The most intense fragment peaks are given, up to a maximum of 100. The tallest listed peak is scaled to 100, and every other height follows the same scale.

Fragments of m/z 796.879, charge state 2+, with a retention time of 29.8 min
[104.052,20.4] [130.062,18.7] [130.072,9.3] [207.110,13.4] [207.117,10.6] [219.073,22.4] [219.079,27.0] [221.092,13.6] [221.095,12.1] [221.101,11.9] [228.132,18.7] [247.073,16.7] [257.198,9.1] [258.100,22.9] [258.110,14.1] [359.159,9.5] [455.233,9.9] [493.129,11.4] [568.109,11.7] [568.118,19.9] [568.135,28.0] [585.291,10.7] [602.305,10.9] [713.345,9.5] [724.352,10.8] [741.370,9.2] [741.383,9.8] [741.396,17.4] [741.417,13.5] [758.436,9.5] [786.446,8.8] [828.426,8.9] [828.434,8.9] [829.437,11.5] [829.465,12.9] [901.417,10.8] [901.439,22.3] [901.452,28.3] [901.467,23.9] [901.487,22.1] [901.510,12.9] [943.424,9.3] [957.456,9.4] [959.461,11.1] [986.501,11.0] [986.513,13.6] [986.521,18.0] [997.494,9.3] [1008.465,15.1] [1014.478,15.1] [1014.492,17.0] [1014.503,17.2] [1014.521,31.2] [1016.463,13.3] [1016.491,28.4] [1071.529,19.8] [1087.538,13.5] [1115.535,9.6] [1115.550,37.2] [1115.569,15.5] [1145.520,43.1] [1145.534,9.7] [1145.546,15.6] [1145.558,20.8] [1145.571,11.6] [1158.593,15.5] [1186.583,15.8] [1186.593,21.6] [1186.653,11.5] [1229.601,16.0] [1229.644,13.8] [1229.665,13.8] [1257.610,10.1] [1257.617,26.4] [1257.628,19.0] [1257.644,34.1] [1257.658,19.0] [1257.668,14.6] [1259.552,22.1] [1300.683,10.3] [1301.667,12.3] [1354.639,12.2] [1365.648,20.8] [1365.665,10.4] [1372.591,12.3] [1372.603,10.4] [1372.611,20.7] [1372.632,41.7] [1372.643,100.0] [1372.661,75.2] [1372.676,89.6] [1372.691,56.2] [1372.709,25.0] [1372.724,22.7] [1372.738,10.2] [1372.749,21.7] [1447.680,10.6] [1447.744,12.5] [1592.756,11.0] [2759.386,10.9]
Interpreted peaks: 1372.643 is b12, 1115.550 is b9, 1257.617 is b11, 1365.648 is y12, 104.052 is immonium M, 228.132 is b2, 1014.503 is b8, 1186.583 is b10, 1158.593 is a10, 1008.465 is y9, 1229.644 is a11, 1354.639 is b12-H2O, 221.095 is y2, 986.501 is a8, 1592.756 is precursor, 724.352 is b6-NH3, 585.291 is b5, 741.383 is b6, 997.494 is b8-NH3, 828.426 is b7
Call: LNEDLRSWTAADMA 99%
Calculated mass: 1591.7301 Da
Observed mass: 1591.743 Da
Stretches of unproven order: L1-N2, E3-L5, M13-A14

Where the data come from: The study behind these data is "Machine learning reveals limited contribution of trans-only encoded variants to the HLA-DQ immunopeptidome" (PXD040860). The specimen is from Homo sapiens. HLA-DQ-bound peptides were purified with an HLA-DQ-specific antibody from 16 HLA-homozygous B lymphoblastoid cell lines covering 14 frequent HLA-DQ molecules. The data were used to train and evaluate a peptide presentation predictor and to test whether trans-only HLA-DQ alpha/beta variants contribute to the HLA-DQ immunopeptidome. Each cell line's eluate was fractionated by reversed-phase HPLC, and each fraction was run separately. Which protease was used? None; the peptides were measured undigested. The spectra were recorded on TripleTOF 5600.